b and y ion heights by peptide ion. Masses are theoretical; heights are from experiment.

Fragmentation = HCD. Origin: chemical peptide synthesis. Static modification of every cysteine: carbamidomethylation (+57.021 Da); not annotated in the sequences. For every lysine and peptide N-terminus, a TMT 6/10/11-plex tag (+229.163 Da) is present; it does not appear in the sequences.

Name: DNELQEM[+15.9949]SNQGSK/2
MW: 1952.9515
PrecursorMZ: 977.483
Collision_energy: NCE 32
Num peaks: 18
345.1971 90 b1
376.2757 60 y1
459.2401 29 b2
463.3078 28 y2
520.3292 80 y3
588.2827 100 b3
648.3878 31 y4
701.3668 84 b4
762.4307 34 y5
829.4253 67 b5
849.4628 50 y6
958.4679 65 b6
996.4982 33 y7
1105.5033 16 b7
1125.5408 27 y8
1253.5994 14 y9
1366.6833 10 y10
1434.6368 7 b10

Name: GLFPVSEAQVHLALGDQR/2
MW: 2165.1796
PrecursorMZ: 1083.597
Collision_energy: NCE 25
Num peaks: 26
175.1190 6 y1
287.1917 4 b1
303.1775 100 y2
400.2757 25 b2
475.2259 10 y4
547.3442 72 b3
588.3100 6 y5
659.3471 14 y6
743.4653 14 b5
772.4312 8 y7
789.9457 3 b13(2+)
810.4286 8 y15(2+)
846.4877 3 b14(2+)
883.9628 9 y16(2+)
909.4901 15 y8
959.5400 10 b7
1008.5585 4 y9
1030.5770 5 b8
1158.6356 6 b9
1207.6542 8 y11
1257.7041 6 b10
1394.7629 4 b11
1423.7288 5 y13
1507.8470 3 b12
1619.8500 12 y15
1864.0166 5 b16

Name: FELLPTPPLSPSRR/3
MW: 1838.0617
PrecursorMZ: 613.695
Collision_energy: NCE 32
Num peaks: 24
175.1190 19 y1
258.1561 3 y4(2+)
301.6721 3 y5(2+)
377.2386 3 b1
406.7405 9 y7(2+)
455.2669 100 y8(2+)
505.7907 2 y9(2+)
506.2812 13 b2
515.3049 8 y4
554.3171 16 y10(2+)
602.3369 9 y5
610.8591 3 y11(2+)
619.3653 35 b3
667.4012 5 y12(2+)
715.4210 5 y6
731.9225 3 y13(2+)
732.4493 70 b4
812.4737 20 y7
829.5021 3 b5
832.9823 7 b13(2+)
909.5265 15 y8
930.5498 31 b6
1010.5742 2 y9
1107.6270 2 y10

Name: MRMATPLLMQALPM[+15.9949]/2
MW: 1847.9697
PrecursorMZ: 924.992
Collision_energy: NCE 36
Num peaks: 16
166.0532 18 y1
263.1060 100 y2
376.1901 6 y3
515.7906 25 b7(2+)
517.3118 2 b2
572.3326 56 b8(2+)
637.8528 33 b9(2+)
701.8821 72 b10(2+)
737.4007 39 b11(2+)
793.9427 4 b12(2+)
820.4371 5 b5
1030.5739 12 b7
1143.6580 11 b8
1274.6985 7 b9
1402.7571 2 b10
1473.7942 3 b11